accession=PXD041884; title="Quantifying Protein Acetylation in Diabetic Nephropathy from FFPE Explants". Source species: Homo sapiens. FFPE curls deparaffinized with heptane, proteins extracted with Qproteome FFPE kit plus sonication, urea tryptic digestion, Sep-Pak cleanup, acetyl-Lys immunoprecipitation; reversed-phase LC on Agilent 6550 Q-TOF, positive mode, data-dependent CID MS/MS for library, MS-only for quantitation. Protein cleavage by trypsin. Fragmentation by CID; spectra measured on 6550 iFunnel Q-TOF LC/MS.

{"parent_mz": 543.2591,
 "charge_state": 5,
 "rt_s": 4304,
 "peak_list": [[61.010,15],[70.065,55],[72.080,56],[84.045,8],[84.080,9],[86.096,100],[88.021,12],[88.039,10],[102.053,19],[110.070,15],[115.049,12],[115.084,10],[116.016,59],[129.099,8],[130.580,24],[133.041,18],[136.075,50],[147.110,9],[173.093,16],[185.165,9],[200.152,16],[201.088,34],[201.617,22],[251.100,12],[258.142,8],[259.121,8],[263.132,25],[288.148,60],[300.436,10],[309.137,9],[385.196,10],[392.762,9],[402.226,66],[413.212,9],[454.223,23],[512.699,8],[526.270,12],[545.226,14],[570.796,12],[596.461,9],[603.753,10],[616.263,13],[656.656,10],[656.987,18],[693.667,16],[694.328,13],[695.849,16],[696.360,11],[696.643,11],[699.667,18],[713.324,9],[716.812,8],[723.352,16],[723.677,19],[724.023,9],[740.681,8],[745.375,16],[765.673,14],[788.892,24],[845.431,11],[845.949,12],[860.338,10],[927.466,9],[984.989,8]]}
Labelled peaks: nothing assigned
Match: no confident match